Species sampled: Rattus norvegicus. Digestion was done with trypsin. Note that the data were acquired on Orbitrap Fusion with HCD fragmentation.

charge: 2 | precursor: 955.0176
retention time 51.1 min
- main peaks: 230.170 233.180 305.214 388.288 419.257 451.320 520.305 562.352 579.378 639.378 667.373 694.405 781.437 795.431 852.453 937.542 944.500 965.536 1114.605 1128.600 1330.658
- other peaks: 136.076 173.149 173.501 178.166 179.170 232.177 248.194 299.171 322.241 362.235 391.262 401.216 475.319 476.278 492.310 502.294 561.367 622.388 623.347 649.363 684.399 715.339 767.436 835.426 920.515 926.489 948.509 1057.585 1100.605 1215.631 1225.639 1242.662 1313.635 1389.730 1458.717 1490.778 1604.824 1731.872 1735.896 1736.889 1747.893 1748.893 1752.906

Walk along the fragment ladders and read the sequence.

The uncharged mass of the precursor at m/z 955.0176 (2+) is 1908.021 Da.

In the y series, reading runs from the C-terminus and begins at water plus a proton (19.018):
y1 451.320: +432.302 = K(+304.21)
y2 579.378: +128.058 = Q
y3 694.405: +115.027 = D
y4 781.437: +87.032 = S
y5 944.500: +163.063 = Y
y6 1057.585: +113.085 = L/I
y7 1114.605: +57.020 = G
y8 1242.662: +128.057 = Q
y9 1389.730: +147.068 = F
y10 1490.778: +101.048 = T
How far from the last y ion to MH+? 418.25 = N with the terminal +304.21

From the N-terminus, the b series, with one proton (1.007) as its origin:
b1 419.257: +418.250 = N with the terminal +304.21
b2 520.305: +101.048 = T
b3 667.373: +147.068 = F
b4 795.431: +128.058 = Q
b5 852.453: +57.022 = G
b6 965.536: +113.083 = L/I
b7 1128.600: +163.064 = Y
b8 1215.631: +87.031 = S
b9 1330.658: +115.027 = D
b10 1458.717: +128.059 = Q
End of the b ladder to MH+ - H2O: 432.30 = K(+304.21)

The peptide in the match is [TMTpro]-NTFQGIYSDQK[TMTpro], at 1908.024 Da by calculation. Caveat: nothing in these steps tells L from I.

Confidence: 0.99
Assigned peaks:
136.076  imm Y
299.171  internal QGI
305.214  tag ion
391.262  a1
419.257  b1
451.320  y1
492.310  a2
502.294  b2-H2O
520.305  b2
561.367  y2-H2O
562.352  y2-NH3
579.378  y2
639.378  a3
649.363  b3-H2O
667.373  b3
694.405  y3
767.436  a4
781.437  y4
795.431  b4
835.426  b5-NH3
852.453  b5
926.489  y5-H2O
937.542  a6
944.500  y5
948.509  b6-NH3
965.536  b6
1057.585  y6
1100.605  a7
1114.605  y7
1128.600  b7
1215.631  b8
1225.639  y8-NH3
1242.662  y8
1313.635  b9-NH3
1330.658  b9
1389.730  y9
1458.717  b10
1490.778  y10